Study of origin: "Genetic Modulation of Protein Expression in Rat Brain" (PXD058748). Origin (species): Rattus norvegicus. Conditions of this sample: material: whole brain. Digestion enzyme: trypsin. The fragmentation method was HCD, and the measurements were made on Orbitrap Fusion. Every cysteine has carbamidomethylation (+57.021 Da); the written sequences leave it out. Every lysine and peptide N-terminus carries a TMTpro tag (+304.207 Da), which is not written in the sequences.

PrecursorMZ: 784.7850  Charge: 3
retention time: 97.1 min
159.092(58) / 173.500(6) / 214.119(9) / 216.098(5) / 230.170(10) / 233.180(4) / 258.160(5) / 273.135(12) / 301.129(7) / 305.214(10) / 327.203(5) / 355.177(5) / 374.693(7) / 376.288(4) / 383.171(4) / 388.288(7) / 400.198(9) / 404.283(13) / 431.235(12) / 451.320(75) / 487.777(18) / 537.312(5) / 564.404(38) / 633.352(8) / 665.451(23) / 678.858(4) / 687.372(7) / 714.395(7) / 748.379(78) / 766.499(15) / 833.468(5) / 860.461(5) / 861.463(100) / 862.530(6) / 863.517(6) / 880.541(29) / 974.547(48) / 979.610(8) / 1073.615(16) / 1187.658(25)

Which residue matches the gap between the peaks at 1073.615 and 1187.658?
It works out to 114.043, which fits asparagine (N) (residue mass 114.043).

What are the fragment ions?
451.320: y1 +K
564.404: y2 +L
665.451: y3 +T
766.499: y4 +T
880.541: y5 +N
979.610: y6 +V
404.283: b1 +V
633.352: b3 +ND
748.379: b4 +D
861.463: b5 +I
974.547: b6 +I
1073.615: b7 +V
1187.658: b8 +N
862.530: y5-H2O
863.517: y5-NH3
376.288: a1
833.468: a5
214.119: internal-VN
216.098: internal-NT
273.135: internal-NW-CO
301.129: internal-NW
327.203: internal-IVN
400.198: internal-VNW
159.092: Imm-W
305.214: tag ion

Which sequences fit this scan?
VNDDIIVNWVNTTLK [0.99]